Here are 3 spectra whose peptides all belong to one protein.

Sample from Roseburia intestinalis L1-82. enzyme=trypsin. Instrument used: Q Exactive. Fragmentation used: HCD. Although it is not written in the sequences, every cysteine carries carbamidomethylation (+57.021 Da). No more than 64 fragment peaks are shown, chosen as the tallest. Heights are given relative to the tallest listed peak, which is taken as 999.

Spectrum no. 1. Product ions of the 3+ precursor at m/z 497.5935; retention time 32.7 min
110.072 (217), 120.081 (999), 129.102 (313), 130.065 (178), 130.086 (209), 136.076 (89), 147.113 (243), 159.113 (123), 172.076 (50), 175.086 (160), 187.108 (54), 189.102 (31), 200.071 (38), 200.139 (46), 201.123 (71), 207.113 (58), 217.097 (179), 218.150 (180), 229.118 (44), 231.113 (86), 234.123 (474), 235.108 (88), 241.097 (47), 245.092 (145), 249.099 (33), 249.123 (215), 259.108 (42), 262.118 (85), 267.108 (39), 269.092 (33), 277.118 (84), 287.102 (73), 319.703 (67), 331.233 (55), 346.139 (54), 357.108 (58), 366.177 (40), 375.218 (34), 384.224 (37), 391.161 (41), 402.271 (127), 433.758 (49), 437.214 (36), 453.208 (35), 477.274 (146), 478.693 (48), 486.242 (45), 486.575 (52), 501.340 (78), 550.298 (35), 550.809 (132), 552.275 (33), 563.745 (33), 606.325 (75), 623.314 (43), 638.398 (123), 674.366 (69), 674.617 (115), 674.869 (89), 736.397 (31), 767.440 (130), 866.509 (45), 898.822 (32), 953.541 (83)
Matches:
1. NFEFSVEHVALAK - secure
Assigned peaks:
ion	m/z
immonium H	110.072
immonium F	120.081
y1-H2O	129.102
y1-NH3	130.086
y1	147.113
internal SV-CO	159.113
internal SV	187.108
y2-H2O	200.139
y2-NH3	201.123
internal FS-CO	207.113
internal FS-H2O	217.097
y2	218.150
internal VE	229.118
a2	234.123
internal FS	235.108
b2-NH3	245.092
internal EH-H2O	249.099
internal FE-CO	249.123
internal FE-H2O	259.108
b2	262.118
internal EH	267.108
internal FE	277.118
y6++	319.703
y3	331.233
internal VEH	366.177
y7-H2O++	375.218
y7++	384.224
b3	391.161
y4	402.271
y8++	433.758
internal EHVA	437.214
internal SVEH	453.208
y9++	477.274
y5	501.340
y10++	550.809
y11-H2O++	606.325
y6	638.398
y7	767.440
y8	866.509
y9	953.541

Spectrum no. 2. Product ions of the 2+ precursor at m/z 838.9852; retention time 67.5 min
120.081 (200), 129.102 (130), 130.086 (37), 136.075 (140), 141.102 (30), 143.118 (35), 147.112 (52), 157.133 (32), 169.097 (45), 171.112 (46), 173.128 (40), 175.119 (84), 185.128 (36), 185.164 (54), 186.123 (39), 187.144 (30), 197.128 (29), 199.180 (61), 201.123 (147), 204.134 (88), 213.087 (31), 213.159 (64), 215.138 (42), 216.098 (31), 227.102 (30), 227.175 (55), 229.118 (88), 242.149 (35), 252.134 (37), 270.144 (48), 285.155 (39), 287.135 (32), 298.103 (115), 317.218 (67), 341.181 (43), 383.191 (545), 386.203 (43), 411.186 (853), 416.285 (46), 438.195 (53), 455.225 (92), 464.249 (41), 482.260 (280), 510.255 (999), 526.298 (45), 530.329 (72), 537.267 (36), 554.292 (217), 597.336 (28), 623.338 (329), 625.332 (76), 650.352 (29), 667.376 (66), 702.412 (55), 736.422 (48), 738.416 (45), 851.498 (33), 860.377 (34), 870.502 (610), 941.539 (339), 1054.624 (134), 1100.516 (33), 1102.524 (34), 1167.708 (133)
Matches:
1. [-17.0265]-QADLVLLAPATANVIGK - secure
Assigned peaks:
ion	m/z
y1-H2O	129.102
y1-NH3	130.086
internal AP-CO	141.102
internal IG-CO	143.118
y1	147.112
internal LA-CO	157.133
internal AP	169.097
internal IG	171.112
internal LA	185.128
internal LV-CO	185.164
y2-H2O	186.123
internal LL-CO	199.180
internal DL-CO	201.123
y2	204.134
internal LV	213.159
internal LL	227.175
internal DL	229.118
internal PAT-H2O	252.134
internal PAT	270.144
internal ANV	285.155
internal TAN	287.135
b3	298.103
y3	317.218
internal APAT	341.181
a4	383.191
internal TANV	386.203
b4	411.186
y4	416.285
internal PATAN	455.225
a5	482.260
b5	510.255
y5	530.329
internal PATANV	554.292
b6	623.338
y7	702.412
b7	736.422
y9	870.502
y10	941.539
y11	1054.624
y12	1167.708

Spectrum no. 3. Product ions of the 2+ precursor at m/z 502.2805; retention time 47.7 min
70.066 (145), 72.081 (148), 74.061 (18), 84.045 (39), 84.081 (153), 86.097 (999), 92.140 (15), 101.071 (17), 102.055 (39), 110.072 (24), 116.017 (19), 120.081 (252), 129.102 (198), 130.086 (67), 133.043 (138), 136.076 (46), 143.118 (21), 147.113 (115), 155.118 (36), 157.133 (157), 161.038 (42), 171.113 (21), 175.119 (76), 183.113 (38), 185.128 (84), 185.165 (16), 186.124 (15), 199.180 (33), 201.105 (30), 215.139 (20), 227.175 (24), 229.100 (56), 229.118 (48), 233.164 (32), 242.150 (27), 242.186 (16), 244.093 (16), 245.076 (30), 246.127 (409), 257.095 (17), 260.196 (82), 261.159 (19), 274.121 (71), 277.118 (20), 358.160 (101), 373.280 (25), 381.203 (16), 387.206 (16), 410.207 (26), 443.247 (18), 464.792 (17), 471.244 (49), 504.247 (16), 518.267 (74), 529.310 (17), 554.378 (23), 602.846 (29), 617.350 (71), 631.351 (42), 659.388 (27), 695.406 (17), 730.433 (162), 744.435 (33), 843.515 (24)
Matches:
1. CLLDELLK - secure
Assigned peaks:
ion	m/z
immonium E-H2O	84.045
immonium K-NH3	84.081
immonium L/I	86.097
immonium E	102.055
y1-H2O	129.102
y1-NH3	130.086
a1	133.043
y1	147.113
internal LL-CO	199.180
internal LL	227.175
internal LD	229.118
y2-H2O	242.186
internal DE	245.076
a2	246.127
y2	260.196
b2	274.121
internal LDE	358.160
y3	373.280
b3	387.206
internal LLDE	471.244
y5	617.350
y6	730.433
y7	843.515

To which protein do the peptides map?
Coenzyme A biosynthesis bifunctional protein CoaBC (coaBC, C7G6R9).

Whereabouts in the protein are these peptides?
NFEFSVEHVALAK (94-106), QADLVLLAPATANVIGK (107-123), CLLDELLK (413-420).

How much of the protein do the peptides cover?
Out of 426 residues, 38; that is 9%.